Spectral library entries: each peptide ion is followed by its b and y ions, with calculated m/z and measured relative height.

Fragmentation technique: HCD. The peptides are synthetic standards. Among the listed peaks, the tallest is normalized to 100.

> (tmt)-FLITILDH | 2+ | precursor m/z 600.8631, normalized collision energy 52
156.077 99 y1
271.104 17 y2
377.239 100 b1
384.188 2 y3
490.323 84 b2
603.407 33 b3
704.454 10 b4

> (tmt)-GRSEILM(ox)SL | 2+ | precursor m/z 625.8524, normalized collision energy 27
132.102 5 y1
219.134 33 y2
330.187 20 b4++
366.169 25 y3
386.729 10 b5++
443.271 30 b6++
479.253 6 y4
516.789 100 b7++
560.305 66 b8++
592.337 5 y5
659.367 12 b4
772.451 10 b5
885.536 20 b6
1032.571 11 b7

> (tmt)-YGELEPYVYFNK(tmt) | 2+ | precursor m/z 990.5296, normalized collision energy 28
376.276 18 y1
393.234 21 b1
450.255 7 b2
490.319 20 y2
579.298 36 b3
637.387 23 y3
692.382 27 b4
800.450 32 y4
821.424 100 b5
899.519 9 y5
918.477 4 b6
1062.582 3 y6
1081.540 10 b7
1159.635 72 y7
1180.609 17 b8
1288.677 14 y8
1343.672 9 b9
1401.762 10 y9
1490.740 4 b10
1530.804 1 y10
1587.826 8 y11
1604.783 4 b11